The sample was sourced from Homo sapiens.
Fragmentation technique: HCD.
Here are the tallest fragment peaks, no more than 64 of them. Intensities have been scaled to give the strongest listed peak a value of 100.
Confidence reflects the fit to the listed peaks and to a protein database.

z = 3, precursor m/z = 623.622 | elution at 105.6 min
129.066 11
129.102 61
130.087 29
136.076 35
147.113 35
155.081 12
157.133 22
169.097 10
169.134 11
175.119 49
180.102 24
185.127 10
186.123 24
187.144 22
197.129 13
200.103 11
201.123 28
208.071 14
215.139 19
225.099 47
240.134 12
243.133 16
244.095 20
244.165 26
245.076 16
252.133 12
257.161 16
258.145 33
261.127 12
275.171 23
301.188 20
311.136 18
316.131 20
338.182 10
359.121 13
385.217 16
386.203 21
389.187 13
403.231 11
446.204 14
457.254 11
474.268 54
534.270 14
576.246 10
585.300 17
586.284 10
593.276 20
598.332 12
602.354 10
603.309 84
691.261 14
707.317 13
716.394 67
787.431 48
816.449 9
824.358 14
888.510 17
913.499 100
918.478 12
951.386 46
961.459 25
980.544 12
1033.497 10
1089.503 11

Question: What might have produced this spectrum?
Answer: LM(ox)QGFNEDMAIEAQQK (prob. 0.99)

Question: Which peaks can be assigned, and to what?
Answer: 147.113 y1 +K, 275.171 y2 +Q, 403.231 y3 +Q, 474.268 y4 +A, 603.309 y5 +E, 716.394 y6 +I, 787.431 y7 +A, 918.478 y8 +M, 1033.497 y9 +D, 261.127 b2 +LM(ox), 389.187 b3 +Q, 446.204 b4 +G, 593.276 b5 +F, 707.317 b6 +N, 951.386 b8 +ED, 129.102 y1-H2O, 130.087 y1-NH3, 257.161 y2-H2O, 258.145 y2-NH3, 386.203 y3-NH3, 585.300 y5-H2O, 586.284 y5-NH3, 385.217 y7-H2O^2, 197.129 b2-CH4SO, 576.246 b5-NH3, 157.133 int(AI-CO), 185.127 int(AI), 200.103 int(AQ), 215.139 int(IE-CO), 243.133 int(IE), 244.095 int(NE), 245.076 int(ED), 359.121 int(NED)

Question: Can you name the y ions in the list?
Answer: y1, y2, y3, y4, y5, y6, y7, y8 and y9.

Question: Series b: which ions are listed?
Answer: b2, b3, b4, b5, b6 and b8.